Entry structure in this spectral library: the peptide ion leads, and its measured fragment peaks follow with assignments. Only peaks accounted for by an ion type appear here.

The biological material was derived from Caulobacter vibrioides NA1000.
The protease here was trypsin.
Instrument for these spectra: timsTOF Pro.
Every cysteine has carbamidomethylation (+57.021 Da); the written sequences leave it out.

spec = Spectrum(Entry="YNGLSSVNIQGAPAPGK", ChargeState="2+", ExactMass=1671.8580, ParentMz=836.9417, peaks={
    278.115: (66, "b2"),
    301.188: (195, "y3"),
    335.134: (183, "b3"),
    420.222: (35, "a4"),
    448.226: (28, "b4"),
    469.276: (378, "y5"),
    507.253: (43, "a5"),
    518.224: (45, "b5-17"),
    535.251: (44, "b5"),
    540.315: (32, "y6"),
    597.336: (224, "y7"),
    689.372: (26, "y15-18^2"),
    703.350: (88, "b7-18"),
    704.330: (30, "b7-17"),
    708.356: (48, "y8-17"),
    721.347: (81, "b7"),
    725.393: (286, "y8"),
    827.928: (72, "precursor-18^2"),
    828.430: (91, "precursor-17^2"),
    931.445: (27, "b9-17"),
    935.493: (29, "y10-17"),
    948.477: (47, "b9"),
    952.522: (330, "y10"),
    1051.588: (126, "y11"),
    1133.565: (26, "b11"),
    1138.616: (416, "y12"),
    1204.609: (57, "b12"),
    1225.659: (77, "y13"),
    1672.860: (999, "precursor")
})
Posterior probability: 0.90

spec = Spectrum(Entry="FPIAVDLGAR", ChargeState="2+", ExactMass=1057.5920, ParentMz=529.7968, peaks={
    245.128: (94, "b2"),
    407.746: (94, "y8^2"),
    416.259: (220, "y4"),
    429.253: (107, "b4"),
    630.357: (349, "y6"),
    701.393: (999, "y7"),
    796.474: (94, "y8-18"),
    814.479: (327, "y8"),
    911.533: (619, "y9"),
    1058.596: (735, "precursor")
})
Posterior probability: 0.90

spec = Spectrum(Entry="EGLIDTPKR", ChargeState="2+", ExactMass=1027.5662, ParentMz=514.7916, peaks={
    226.155: (44, "int(PK)"),
    300.155: (51, "b3"),
    365.215: (37, "y6^2"),
    400.267: (193, "y3"),
    501.317: (435, "y4"),
    598.328: (62, "y5-18"),
    611.313: (33, "b6-18"),
    616.341: (999, "y5"),
    729.429: (616, "y6"),
    899.539: (229, "y8")
})
Posterior probability: 0.98

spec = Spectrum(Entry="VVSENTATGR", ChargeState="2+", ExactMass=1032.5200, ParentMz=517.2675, peaks={
    286.174: (18, "b3"),
    316.160: (15, "y3-17"),
    331.126: (18, "int(SEN)"),
    333.188: (41, "y3"),
    397.211: (24, "b4-18"),
    404.227: (105, "y4"),
    418.203: (19, "y8^2"),
    432.172: (21, "int(SENT)"),
    459.226: (34, "y9-17^2"),
    487.260: (11, "y5-18"),
    505.276: (96, "y5"),
    508.262: (42, "precursor-18^2"),
    619.315: (287, "y6"),
    748.358: (155, "y7"),
    818.362: (92, "y8-17"),
    835.391: (999, "y8"),
    916.448: (13, "y9-18"),
    934.459: (129, "y9")
})
Posterior probability: 0.99